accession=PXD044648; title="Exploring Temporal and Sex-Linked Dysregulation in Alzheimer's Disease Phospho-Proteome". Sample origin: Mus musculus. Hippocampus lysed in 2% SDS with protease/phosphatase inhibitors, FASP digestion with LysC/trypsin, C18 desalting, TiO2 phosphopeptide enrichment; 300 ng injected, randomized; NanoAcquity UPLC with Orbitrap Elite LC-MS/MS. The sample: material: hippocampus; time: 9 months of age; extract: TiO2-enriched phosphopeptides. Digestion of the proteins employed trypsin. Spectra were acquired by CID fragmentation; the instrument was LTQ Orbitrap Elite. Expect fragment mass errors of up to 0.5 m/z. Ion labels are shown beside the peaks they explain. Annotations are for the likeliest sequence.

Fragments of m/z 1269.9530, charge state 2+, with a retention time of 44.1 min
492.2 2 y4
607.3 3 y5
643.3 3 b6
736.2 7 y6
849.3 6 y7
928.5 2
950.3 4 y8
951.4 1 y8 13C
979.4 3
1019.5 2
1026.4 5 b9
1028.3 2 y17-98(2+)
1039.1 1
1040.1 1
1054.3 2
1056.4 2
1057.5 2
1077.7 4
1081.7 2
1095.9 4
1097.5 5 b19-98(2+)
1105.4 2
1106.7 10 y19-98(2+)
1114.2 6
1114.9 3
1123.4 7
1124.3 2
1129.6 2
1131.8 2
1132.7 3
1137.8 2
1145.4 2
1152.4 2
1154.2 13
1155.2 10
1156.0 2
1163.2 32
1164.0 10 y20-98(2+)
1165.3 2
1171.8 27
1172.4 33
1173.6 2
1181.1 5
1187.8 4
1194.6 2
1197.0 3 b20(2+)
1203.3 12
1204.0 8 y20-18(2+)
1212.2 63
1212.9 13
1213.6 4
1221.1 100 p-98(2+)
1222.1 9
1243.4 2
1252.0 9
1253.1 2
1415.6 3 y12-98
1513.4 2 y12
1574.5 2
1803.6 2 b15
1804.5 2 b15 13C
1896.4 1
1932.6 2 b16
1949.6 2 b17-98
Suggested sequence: NDGVKES(+79.97)SES(+79.97)T(+79.97)NTTIEDEDTK (prob. 25%) / NDGVKES(+79.97)SES(+79.97)TNT(+79.97)TIEDEDTK (prob. 20%) / NDGVKESS(+79.97)ES(+79.97)T(+79.97)NTTIEDEDTK (prob. 15%) / NDGVKES(+79.97)SEST(+79.97)NT(+79.97)TIEDEDTK (prob. 10%)
Neutral mass: 2537.891 Da